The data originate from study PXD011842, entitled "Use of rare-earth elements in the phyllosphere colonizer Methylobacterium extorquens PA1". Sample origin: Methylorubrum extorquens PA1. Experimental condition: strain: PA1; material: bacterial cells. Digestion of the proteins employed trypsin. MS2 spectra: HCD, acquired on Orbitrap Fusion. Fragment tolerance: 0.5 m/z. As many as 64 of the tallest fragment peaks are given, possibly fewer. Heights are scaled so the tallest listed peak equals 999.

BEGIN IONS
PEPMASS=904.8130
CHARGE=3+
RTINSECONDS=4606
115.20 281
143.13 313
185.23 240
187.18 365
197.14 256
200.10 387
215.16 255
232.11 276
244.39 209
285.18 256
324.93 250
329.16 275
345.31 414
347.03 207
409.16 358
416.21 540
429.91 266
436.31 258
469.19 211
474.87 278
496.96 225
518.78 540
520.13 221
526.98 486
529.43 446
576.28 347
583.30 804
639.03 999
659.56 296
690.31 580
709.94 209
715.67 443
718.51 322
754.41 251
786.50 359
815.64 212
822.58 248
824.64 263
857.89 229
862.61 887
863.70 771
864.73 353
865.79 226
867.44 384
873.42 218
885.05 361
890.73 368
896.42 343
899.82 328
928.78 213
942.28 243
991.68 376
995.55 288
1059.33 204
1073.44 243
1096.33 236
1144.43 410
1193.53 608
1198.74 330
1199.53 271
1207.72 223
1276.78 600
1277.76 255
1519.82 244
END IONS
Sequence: (+43.01)-VGEPVKKGEIIADGPSTEFGELALGR, 75%
Assigned peaks: [(115.20, "a1"), (143.13, "b1"), (200.10, "b2"), (215.16, "y2-NH3"), (232.11, "y2"), (329.16, "b3"), (345.31, "y3"), (416.21, "y4"), (529.43, "y5"), (639.03, "y12(2+)"), (690.31, "b13(2+)"), (709.94, "b14-H2O(2+)"), (715.67, "y7"), (857.89, "y25(3+)"), (862.61, "y8"), (873.42, "y17(2+)"), (991.68, "y9"), (1144.43, "y22(2+)"), (1193.53, "b11"), (1276.78, "y12"), (1277.76, "y12+i"), (1519.82, "y15")]